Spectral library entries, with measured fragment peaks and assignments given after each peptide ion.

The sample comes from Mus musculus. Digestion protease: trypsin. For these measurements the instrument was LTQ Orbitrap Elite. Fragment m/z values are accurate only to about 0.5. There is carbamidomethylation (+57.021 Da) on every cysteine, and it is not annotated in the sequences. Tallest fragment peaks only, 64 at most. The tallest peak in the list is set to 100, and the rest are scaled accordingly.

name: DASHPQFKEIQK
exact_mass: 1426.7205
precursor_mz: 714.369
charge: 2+
mz: [258.03, 383.15, 388.22, 393.11, 411.14, 509.59, 517.27, 568.99, 569.71, 577.44, 578.18, 586.38, 587.39, 604.03, 621.88, 632.91, 636.37, 641.34, 642.09, 643.36, 645.46, 648.05, 650.78, 657.20, 658.93, 662.28, 665.29, 669.94, 679.05, 680.03, 683.82, 685.33, 687.50, 688.43, 691.80, 692.49, 693.54, 696.33, 697.30, 698.56, 702.25, 703.19, 704.77, 705.78, 739.83, 740.68, 783.45, 793.33, 804.70, 805.62, 869.05, 869.80, 947.82, 951.10, 1000.65, 1017.63, 1018.64, 1019.71, 1022.49, 1040.52, 1151.58, 1153.63, 1154.61, 1282.60]
intensity: [7, 8, 9, 18, 24, 9, 6, 16, 7, 10, 27, 23, 9, 8, 25, 23, 12, 19, 9, 6, 8, 9, 44, 82, 6, 9, 12, 12, 11, 7, 6, 8, 13, 9, 8, 8, 11, 18, 57, 19, 12, 8, 9, 100, 8, 10, 11, 11, 11, 8, 7, 7, 13, 29, 7, 84, 52, 15, 15, 7, 6, 19, 14, 8]
assignment: ["y2-NH3", "a4", "y3", "b4-H2O", "b4", "y8++", "y4", null, null, null, "y9++", null, null, null, null, null, "b6", null, null, null, "y5", null, null, "y11++", null, null, null, null, null, null, null, null, null, null, null, null, null, null, null, null, null, null, null, "precursor-H2O++", null, null, "b7", null, null, null, null, null, null, null, "y8-NH3", "y8", "y8 isotope", null, "b9-H2O", "b9", null, "b10", null, null]
Confidence: high, 99%